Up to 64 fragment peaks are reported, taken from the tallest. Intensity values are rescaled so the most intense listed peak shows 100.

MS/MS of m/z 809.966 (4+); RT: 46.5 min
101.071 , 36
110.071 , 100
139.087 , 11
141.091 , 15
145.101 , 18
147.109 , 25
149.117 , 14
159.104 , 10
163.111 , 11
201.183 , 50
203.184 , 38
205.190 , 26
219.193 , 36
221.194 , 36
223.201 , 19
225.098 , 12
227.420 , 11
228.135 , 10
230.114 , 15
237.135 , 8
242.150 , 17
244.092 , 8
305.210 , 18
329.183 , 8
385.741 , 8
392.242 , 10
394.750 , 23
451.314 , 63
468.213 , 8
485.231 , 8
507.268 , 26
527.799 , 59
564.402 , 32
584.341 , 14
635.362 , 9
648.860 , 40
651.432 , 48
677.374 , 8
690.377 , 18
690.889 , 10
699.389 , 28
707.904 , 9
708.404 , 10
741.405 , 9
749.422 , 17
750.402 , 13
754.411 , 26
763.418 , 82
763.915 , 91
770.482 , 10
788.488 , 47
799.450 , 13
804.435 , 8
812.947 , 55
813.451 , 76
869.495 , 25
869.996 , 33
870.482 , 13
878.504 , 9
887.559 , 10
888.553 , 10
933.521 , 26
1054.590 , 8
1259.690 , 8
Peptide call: [+304.2054]-SDK[+304.2054]DLETQVIQLNEQVHSLK[+304.2054]
Confidence: 90%
Modified residues: an iTRAQ 8-plex tag on the N-terminus, an iTRAQ 8-plex tag on K3 and an iTRAQ 8-plex tag on K20
Calculated monoisotopic mass: 3235.8180 Da
Matched intensity: 71%
Bonds covered: 15 of 19
Order not fixed by the main ion series: K3-D4, L12-Q15
Marked peaks: 451.31: y1; 564.40: y2; 651.43: y3; 788.49: y4; 394.75: y4++; 887.56: y5; 392.24: b1; 507.27: b2; 1054.59: b4; 527.80: b4++; 584.34: b5++; 648.86: b6++; 699.39: b7++; 763.42: b8++; 812.95: b9++; 869.50: b10++; 933.52: b11++; 770.48: y4-H2O; 385.74: y4-H2O++; 741.41: y10-H2O++; 690.38: b7-H2O++; 754.41: b8-H2O++; 804.44: b9-NH3++; 225.10: HS internal; 228.14: QV internal; 230.11: TQ internal; 237.14: VH internal; 242.15: IQ internal; 244.09: NE internal; 329.18: TQV internal; 485.23: QLNE internal; 101.07: immonium Q; 110.07: immonium H; 305.21: intact tag; 763.92: b8++ 13C; 813.45: b9++ 13C; 870.00: b10++ 13C

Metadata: The sample under study is from Capra hircus. Experimental condition: strain: Anhui white goat; material: ovary; itraq mix: prepubertal and pubertal ovaries. Peptides were produced with trypsin as the protease. Spectra from Q Exactive HF.